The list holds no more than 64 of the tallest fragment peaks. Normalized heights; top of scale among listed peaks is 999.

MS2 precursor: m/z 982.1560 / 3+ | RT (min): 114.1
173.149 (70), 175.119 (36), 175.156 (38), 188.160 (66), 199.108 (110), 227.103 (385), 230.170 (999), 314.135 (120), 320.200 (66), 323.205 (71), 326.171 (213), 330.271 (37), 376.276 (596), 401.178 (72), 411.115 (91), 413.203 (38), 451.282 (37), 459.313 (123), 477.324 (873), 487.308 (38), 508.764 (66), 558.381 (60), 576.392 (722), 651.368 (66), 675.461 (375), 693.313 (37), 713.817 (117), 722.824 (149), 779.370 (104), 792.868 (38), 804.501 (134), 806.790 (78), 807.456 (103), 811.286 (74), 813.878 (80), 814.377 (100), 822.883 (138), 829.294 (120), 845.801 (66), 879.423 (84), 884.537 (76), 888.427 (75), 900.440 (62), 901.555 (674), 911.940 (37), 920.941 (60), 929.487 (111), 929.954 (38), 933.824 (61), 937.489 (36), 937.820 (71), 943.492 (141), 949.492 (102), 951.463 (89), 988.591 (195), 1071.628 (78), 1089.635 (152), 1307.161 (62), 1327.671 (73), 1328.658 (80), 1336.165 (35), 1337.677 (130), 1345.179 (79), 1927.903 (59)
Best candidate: [Acetyl]-S[Phospho]SDDERDEK[TMT6plex]ELSLTSPEVVTK[TMT6plex], tentative; else [Acetyl]-SS[Phospho]DDERDEK[TMT6plex]ELSLTSPEVVTK[TMT6plex], tentative
Same sequence; the site is what is uncertain.
Protein match: ERBB-3 BINDING PROTEIN 1 (EBP1, Q96327); Observed mass: 2943.446 Da
Assignments, taking the likeliest candidate: 230.170 [intact tag], 477.324 [y2], 576.392 [y3], 901.555 [y6], 376.276 [y1], 227.103 [internal-PE], 675.461 [y4], 326.171 [internal-PEV], 988.591 [y7], 1089.635 [y8], 722.824 [b10-H3PO4^2], 822.883 [b12-H3PO4^2], 804.501 [y5], 459.313 [y2-H2O], 829.294 [b7-H3PO4], 314.135 [internal-SPE], 199.108 [internal-PE-CO], 779.370 [b11-H3PO4^2], 949.492 [precursor-H3PO4^3], 879.423 [b13-H3PO4^2], 1071.628 [y8-H2O], 884.537 [y6-NH3], 401.178 [internal-DER], 558.381 [y3-H2O], 929.954 [b14-H3PO4^2], 413.203 [internal-SPEV], 487.308 [internal-EK[TMT6plex]], 451.282 [y6^2]

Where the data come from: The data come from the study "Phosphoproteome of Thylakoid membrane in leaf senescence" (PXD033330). The sample under study is from Arabidopsis thaliana. Digestion was done with trypsin. MS/MS acquired on Q Exactive.